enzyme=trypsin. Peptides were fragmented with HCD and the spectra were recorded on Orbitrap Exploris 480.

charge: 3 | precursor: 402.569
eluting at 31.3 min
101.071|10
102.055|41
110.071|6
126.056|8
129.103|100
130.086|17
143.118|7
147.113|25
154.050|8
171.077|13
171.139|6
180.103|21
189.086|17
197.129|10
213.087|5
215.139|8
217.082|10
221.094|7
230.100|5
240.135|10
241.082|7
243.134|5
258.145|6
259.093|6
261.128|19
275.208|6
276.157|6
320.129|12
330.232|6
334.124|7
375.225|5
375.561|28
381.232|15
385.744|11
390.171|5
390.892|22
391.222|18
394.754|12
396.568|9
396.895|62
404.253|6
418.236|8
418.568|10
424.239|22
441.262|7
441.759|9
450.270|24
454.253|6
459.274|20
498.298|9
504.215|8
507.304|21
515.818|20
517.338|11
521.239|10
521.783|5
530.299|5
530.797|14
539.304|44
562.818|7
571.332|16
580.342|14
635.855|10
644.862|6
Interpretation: KGIM[+15.9949]DKIKEK
Chance of being right: 99%
Mods: oxidation on M4
Molecular formula: C52H96N14O16S
Matched intensity: 42%
Backbone bonds with an ion: 6 of 9
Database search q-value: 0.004
Measured neutral mass: 1204.685 Da
Peaks accounted for:
101.071|10 = ?
102.055|41 = imm E
110.071|6 = ?
126.056|8 = ?
129.103|100 = y1-H2O
130.086|17 = y1-NH3
143.118|7 = ?
147.113|25 = y1
154.050|8 = ?
171.077|13 = ?
171.139|6 = ?
180.103|21 = ?
189.086|17 = ?
197.129|10 = ?
213.087|5 = ?
215.139|8 = ?
217.082|10 = ?
221.094|7 = ?
230.100|5 = ?
240.135|10 = ?
241.082|7 = ?
243.134|5 = ?
258.145|6 = y2-H2O
259.093|6 = ?
261.128|19 = ?
275.208|6 = ?
276.157|6 = y2
320.129|12 = ?
330.232|6 = ?
334.124|7 = ?
375.225|5 = ?
375.561|28 = ?
381.232|15 = ?
385.744|11 = ?
390.171|5 = ?
390.892|22 = ?
391.222|18 = ?
394.754|12 = ?
396.568|9 = parent-H2O+++
396.895|62 = parent-NH3+++
404.253|6 = y3
418.236|8 = ?
418.568|10 = ?
424.239|22 = ?
441.262|7 = ?
441.759|9 = ?
450.270|24 = ?
454.253|6 = y7++
459.274|20 = ?
498.298|9 = ?
504.215|8 = ?
507.304|21 = y9-CH4SO++
515.818|20 = ?
517.338|11 = y4
521.239|10 = ?
521.783|5 = b9-NH3++
530.299|5 = b9++
530.797|14 = y9-NH3++
539.304|44 = y9++
562.818|7 = ?
571.332|16 = ?
580.342|14 = ?
635.855|10 = ?
644.862|6 = ?